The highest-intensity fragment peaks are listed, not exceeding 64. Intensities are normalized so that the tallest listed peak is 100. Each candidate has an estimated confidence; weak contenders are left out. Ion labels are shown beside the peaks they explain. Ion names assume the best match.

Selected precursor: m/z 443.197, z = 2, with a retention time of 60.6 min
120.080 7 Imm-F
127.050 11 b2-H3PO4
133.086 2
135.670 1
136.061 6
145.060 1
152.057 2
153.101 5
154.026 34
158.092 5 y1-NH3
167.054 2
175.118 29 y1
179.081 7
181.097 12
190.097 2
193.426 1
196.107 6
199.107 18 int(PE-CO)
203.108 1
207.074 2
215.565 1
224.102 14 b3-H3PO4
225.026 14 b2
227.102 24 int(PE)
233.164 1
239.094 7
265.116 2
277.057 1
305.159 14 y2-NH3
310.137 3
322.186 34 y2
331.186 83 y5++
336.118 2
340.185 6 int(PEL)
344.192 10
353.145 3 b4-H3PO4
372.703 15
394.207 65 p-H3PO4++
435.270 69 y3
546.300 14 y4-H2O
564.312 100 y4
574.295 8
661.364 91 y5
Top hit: GS(+79.97)PELFR
Confidence: about even, 40%
Competing matches: GS(+79.97)PLEFR [less likely, 30%]
The order of two neighbouring residues is in doubt.
Precursor neutral mass: 884.379 Da

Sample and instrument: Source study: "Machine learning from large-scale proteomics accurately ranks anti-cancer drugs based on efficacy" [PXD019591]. The sample under study is from Homo sapiens. Experimental condition: material: cancer cell line. Digestion: trypsin. Which instrument? Q Exactive Plus.